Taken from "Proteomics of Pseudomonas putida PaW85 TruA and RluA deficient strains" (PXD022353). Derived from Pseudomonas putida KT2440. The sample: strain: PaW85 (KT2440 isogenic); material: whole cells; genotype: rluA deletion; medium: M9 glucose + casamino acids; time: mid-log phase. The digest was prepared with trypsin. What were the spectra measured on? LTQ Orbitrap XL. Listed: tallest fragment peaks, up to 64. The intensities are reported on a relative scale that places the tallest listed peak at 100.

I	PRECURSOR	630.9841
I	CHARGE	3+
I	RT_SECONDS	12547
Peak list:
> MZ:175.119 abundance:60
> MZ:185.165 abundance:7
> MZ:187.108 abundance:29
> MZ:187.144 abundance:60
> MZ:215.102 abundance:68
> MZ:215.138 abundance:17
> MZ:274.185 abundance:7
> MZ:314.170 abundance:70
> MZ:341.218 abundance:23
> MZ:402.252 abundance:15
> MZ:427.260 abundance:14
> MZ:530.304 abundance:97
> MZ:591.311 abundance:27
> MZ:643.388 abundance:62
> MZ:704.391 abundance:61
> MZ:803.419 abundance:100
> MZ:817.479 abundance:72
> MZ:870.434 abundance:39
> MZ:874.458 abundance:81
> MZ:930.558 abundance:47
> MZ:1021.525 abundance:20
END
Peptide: TLNDPESLFAC[Carbamidomethyl]IQQVR
Probability correct: 0.99
Calculated monoisotopic mass: 1889.9305 Da
Precursor mass error: -0.0 ppm
Cleavages seen: 8 of 15
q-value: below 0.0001
Protein match: Transcription regulatory protein (Pca regulon) (pcaR, Q88N41)
Precursor neutral mass: 1889.930 Da
Residues whose order the peaks leave open: T1-L2, N3-L8
Labelled peaks:
- 175.119: y1
- 187.144: a2
- 215.138: b2
- 274.185: y2
- 530.304: y4
- 643.388: y5
- 803.419: y6
- 874.458: y7
- 1021.525: y8